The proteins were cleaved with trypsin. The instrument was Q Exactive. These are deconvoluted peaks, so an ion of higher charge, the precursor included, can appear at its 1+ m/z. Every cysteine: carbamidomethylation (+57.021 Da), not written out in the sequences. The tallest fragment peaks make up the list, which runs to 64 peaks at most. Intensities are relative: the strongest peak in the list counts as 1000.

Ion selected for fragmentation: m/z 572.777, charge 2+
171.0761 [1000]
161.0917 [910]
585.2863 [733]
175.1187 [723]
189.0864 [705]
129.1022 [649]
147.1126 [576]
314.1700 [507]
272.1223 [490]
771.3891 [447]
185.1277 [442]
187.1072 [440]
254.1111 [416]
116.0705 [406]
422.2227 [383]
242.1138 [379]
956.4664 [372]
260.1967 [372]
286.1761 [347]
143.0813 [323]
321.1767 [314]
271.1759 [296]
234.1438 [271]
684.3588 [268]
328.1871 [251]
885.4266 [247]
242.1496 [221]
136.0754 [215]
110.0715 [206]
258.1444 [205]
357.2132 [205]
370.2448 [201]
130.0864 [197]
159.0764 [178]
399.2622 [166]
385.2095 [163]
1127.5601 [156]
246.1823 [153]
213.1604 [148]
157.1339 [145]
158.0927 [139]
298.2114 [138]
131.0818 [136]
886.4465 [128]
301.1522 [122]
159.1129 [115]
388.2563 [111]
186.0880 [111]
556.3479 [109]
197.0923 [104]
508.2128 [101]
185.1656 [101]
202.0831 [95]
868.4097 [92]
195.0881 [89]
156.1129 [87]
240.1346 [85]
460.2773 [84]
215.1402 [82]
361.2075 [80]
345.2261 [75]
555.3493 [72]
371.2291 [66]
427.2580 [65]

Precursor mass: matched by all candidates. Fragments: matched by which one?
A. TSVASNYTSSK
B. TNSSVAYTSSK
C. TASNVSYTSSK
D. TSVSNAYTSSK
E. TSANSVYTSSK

E = TSANSVYTSSK.

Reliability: 99%
Fragment ions: 129.1022 is y1-H2O; 130.0864 is y1-NH3; 131.0818 is internal SA-CO; 136.0754 is imm Y; 147.1126 is y1; 158.0927 is internal AN-CO; 159.0764 is internal SA; 159.1129 is internal SV-CO; 161.0917 is a2; 171.0761 is b2-H2O; 186.0880 is internal AN; 187.1072 is internal SV; 189.0864 is b2; 202.0831 is internal NS; 234.1438 is y2; 242.1138 is b3-H2O; 301.1522 is internal NSV; 321.1767 is y3; 422.2227 is y4; 585.2863 is y5; 684.3588 is y6; 771.3891 is y7; 868.4097 is y8-NH3; 885.4266 is y8; 956.4664 is y9